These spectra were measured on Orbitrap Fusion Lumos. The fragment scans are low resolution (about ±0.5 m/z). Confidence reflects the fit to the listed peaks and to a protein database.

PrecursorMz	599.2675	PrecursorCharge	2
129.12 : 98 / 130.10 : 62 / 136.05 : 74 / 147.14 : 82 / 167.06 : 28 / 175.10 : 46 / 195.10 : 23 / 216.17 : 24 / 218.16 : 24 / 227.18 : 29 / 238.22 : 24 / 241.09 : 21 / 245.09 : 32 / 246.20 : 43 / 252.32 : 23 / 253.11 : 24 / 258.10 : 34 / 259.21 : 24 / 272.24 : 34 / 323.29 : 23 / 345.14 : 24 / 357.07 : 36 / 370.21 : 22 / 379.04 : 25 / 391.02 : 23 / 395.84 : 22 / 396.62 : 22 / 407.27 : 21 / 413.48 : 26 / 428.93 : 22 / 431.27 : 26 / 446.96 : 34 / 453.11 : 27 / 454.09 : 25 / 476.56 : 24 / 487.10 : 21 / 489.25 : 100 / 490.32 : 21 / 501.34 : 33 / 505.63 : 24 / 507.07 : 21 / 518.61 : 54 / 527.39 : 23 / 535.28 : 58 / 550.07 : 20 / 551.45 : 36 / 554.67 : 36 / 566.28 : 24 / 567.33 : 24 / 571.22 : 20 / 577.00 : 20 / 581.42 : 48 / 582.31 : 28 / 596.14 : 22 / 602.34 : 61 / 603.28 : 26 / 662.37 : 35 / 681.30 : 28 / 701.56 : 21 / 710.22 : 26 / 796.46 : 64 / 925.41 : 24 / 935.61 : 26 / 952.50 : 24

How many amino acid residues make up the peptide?
A total of 10 residues.

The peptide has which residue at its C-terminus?
Lysine, K.

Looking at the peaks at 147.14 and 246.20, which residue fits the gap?
The separation is 99.06, consistent with valine (V) at residue mass 99.07.

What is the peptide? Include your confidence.
GSQEGHIY(+79.97)VK (0.99)

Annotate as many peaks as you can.
y1-H2O at 129.12 | y1 at 147.14 | a3 at 245.09 | y2 at 246.20 | y5^2+ at 370.21 | a5 at 431.27 | y3 at 489.25 | y3 iso1 at 490.32 | y8^2+ at 527.39 | b6 at 596.14 | y4 at 602.34 | y4 iso1 at 603.28 | y6 at 796.46 | y7 at 925.41 | b8 at 952.50

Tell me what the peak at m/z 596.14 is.
That peak, m/z 596.14, is b6: the first 6 residues (GSQEGH), charge 1+.